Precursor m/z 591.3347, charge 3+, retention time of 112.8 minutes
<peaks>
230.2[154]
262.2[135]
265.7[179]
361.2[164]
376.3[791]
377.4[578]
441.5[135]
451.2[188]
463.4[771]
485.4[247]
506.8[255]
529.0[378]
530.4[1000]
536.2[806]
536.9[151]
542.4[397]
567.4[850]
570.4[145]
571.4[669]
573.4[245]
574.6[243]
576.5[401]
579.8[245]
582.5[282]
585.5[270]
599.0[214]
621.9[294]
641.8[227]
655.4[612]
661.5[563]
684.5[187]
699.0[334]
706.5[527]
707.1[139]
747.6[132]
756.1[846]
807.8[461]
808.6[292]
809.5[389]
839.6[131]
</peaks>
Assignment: NFVELISHQQLSK[+229.1629]
ID confidence: 99%
Intensity explained: 38%; Cleavages seen: 8 of 12; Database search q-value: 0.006; From protein: Testis-expressed protein 10 (TEX10, Q9NXF1); Observed mass: 1770.982 Da
Fragment annotation: 262.2 (b2), 361.2 (b3), 376.3 (y1), 463.4 (y2), 485.4 (y6 2+), 529.0 (y7 2+), 576.5 (y3), 599.0 (b10 2+), 641.8 (y9 2+), 655.4 (b11 2+), 699.0 (b12 2+), 706.5 (y10 2+), 756.1 (y11 2+)

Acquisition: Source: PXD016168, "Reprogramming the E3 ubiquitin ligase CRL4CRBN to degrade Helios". The analysed material came from Homo sapiens. The sample: run type: fraction series; strain: Jurkat; material: cells; health: T-cell acute lymphoblastic leukemia cell line; time: 4 hours; tmt channels: vehicle (DMSO) x3, ALV1 1 µM, ALV2 1 µM; fraction: 19. The digestion used trypsin. Mass spectrometer Orbitrap Fusion Lumos, fragmentation CID. Expect fragment mass errors of up to 0.5 m/z.